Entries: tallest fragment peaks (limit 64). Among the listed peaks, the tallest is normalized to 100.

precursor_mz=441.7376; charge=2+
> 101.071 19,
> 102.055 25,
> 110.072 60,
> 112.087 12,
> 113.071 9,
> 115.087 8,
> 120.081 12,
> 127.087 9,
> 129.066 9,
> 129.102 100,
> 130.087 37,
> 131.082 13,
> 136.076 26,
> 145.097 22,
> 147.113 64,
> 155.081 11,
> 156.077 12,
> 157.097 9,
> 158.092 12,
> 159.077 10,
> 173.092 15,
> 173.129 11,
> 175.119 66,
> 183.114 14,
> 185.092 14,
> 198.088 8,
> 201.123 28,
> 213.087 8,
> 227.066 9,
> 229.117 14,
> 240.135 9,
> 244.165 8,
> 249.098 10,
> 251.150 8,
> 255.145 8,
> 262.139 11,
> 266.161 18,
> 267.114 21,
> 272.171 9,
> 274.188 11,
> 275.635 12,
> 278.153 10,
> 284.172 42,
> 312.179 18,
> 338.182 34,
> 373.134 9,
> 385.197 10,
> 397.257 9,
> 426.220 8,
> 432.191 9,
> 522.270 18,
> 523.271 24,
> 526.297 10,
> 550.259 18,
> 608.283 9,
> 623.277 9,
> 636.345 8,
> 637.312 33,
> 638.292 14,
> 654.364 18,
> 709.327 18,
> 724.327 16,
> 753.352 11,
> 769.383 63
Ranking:
1. IDQEIHK	0.99
Mods: none | Elemental formula: C38H63N11O13 | Monoisotopic mass: 881.4607 Da | Mass error: -0.0 ppm | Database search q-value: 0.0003 | Protein match: Contactin-associated protein-like 2 (CNTNAP2, Q9UHC6) | Residues: 1163-1169 | Species: Homo sapiens | Neutral mass: 881.461 Da
Ions assigned:
> 101.071 19 (immonium Q),
> 102.055 25 (immonium E),
> 110.072 60 (immonium H),
> 112.087 12 (?),
> 113.071 9 (?),
> 115.087 8 (?),
> 120.081 12 (?),
> 127.087 9 (?),
> 129.066 9 (?),
> 129.102 100 (y(1)-H2O),
> 130.087 37 (y(1)-NH3),
> 131.082 13 (?),
> 136.076 26 (?),
> 145.097 22 (?),
> 147.113 64 (y(1)),
> 155.081 11 (?),
> 156.077 12 (?),
> 157.097 9 (?),
> 158.092 12 (?),
> 159.077 10 (?),
> 173.092 15 (?),
> 173.129 11 (?),
> 175.119 66 (?),
> 183.114 14 (?),
> 185.092 14 (?),
> 198.088 8 (?),
> 201.123 28 (a(2)),
> 213.087 8 (?),
> 227.066 9 (?),
> 229.117 14 (b(2)),
> 240.135 9 (?),
> 244.165 8 (?),
> 249.098 10 (?),
> 251.150 8 (?),
> 255.145 8 (?),
> 262.139 11 (?),
> 266.161 18 (y(2)-H2O),
> 267.114 21 (?),
> 272.171 9 (?),
> 274.188 11 (?),
> 275.635 12 (?),
> 278.153 10 (?),
> 284.172 42 (y(2)),
> 312.179 18 (?),
> 338.182 34 (?),
> 373.134 9 (internal DQE),
> 385.197 10 (y(6) 2+),
> 397.257 9 (y(3)),
> 426.220 8 (?),
> 432.191 9 (?),
> 522.270 18 (?),
> 523.271 24 (?),
> 526.297 10 (y(4)),
> 550.259 18 (?),
> 608.283 9 (?),
> 623.277 9 (?),
> 636.345 8 (y(5)-H2O),
> 637.312 33 (?),
> 638.292 14 (?),
> 654.364 18 (y(5)),
> 709.327 18 (?),
> 724.327 16 (?),
> 753.352 11 (?),
> 769.383 63 (y(6))

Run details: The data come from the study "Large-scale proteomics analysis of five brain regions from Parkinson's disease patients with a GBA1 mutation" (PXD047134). The sample material stems from Homo sapiens. Sample details: material: brain tissue; clinical group: idiopathic Parkinson's disease. Enzyme used for proteolysis: trypsin. Setup: Q Exactive HF, HCD.